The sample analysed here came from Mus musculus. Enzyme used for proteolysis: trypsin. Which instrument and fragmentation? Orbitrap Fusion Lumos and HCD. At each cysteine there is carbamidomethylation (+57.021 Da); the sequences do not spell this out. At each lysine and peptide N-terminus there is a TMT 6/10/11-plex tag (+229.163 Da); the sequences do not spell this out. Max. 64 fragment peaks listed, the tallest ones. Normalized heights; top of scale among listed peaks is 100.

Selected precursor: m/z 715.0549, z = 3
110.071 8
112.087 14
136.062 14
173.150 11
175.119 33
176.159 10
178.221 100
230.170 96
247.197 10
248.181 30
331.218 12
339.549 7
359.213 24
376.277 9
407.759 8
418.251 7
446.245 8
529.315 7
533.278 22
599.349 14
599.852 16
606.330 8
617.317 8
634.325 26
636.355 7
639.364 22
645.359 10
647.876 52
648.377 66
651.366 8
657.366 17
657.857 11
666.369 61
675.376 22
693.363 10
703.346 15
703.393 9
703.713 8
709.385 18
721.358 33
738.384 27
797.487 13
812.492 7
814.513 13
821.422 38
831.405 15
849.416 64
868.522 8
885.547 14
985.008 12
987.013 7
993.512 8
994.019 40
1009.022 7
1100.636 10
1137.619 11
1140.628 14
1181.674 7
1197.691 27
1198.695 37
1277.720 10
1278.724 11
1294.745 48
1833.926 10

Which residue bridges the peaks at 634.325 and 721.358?
They sit 87.033 apart, and that matches serine (S) (residue mass 87.032).

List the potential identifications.
ESSTSQPPSQAGPQKR
Estimated confidence: 99%

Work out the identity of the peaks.
230.17 is intact tag; 648.38 is y10^2+ isotope; 849.42 is b6; 647.88 is y10^2+; 1294.75 is y10; 821.42 is a6; 1198.70 is y9 isotope; 175.12 is y1; 721.36 is b5; 1197.69 is y9; 634.33 is b4; 359.21 is b1; 533.28 is b3; 639.36 is y10-NH3^2+; 709.39 is parent-NH3^3+; 599.85 is y9^2+ isotope; 703.35 is b5-H2O; 831.41 is b6-H2O; 885.55 is y6; 599.35 is y9^2+; 112.09 is immonium R-NH3; 814.51 is y5; 797.49 is y5-NH3; 331.22 is a1; 1278.72 is y10-NH3 isotope; 693.36 is a5; 1277.72 is y10-NH3; 1100.64 is y8; 703.39 is y11-NH3^2+; 407.76 is y5^2+; 446.25 is b2; 868.52 is y6-NH3; 606.33 is a4; 418.25 is a2

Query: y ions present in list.
y1, y5, y6, y8, y9 and y10.